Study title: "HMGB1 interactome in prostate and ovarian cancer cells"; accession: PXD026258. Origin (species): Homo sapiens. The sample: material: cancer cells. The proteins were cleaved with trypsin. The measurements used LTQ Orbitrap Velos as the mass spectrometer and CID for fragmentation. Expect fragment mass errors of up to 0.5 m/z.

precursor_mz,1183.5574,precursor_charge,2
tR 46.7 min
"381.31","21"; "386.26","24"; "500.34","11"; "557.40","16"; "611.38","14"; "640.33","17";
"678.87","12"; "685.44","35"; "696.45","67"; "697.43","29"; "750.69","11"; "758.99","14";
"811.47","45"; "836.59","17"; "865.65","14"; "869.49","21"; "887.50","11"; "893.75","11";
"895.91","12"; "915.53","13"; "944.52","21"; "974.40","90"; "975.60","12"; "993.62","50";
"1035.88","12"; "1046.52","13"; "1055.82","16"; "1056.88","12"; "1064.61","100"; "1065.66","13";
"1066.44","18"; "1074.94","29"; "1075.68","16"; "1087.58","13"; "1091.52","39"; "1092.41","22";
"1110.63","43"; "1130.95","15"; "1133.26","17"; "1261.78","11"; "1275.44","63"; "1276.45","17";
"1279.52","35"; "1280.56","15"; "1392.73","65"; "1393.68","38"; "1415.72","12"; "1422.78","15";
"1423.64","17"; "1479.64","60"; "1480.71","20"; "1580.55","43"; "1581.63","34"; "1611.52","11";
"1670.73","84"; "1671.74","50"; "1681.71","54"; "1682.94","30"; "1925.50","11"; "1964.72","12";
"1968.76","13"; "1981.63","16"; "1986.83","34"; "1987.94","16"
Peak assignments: 381.31 (y3), 386.26 (b3), 500.34 (b5), 557.40 (b6), 640.33 (b13 2+), 685.44 (b7), 696.45 (y6), 697.43 (y6 13C), 811.47 (y7), 869.49 (b9-H2O), 887.50 (b9), 944.52 (b10), 974.40 (y8), 975.60 (y8 13C), 993.62 (b19 2+), 1064.61 (y20 2+), 1074.94 (b20 2+), 1087.58 (y9), 1091.52 (b11), 1092.41 (b11 13C), 1110.63 (b21 2+), 1133.26 (y21 2+), 1275.44 (y11), 1276.45 (y11 13C), 1279.52 (b13), 1280.56 (b13 13C), 1392.73 (b14), 1393.68 (b14 13C), 1422.78 (y12), 1479.64 (y13), 1480.71 (y13 13C), 1580.55 (y14), 1581.63 (y14 13C), 1670.73 (b16), 1671.74 (b16 13C), 1681.71 (y15), 1968.76 (b19-NH3)
Best candidate: THFGGGKTTGFGMIYDSLDYAK (confidence 99%)
Modifications: none
Chemical formula: C107H156N26O33S
Theoretical neutral mass: 2365.1049 Da
Precursor mass error: -2.0 ppm
Bonds covered: 17 of 21
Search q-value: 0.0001
From protein: Small ribosomal subunit protein eS24 (RPS24, P62847)
Observed mass: 2365.100 Da
Order not fixed by the main ion series: G12-M13, S17-D19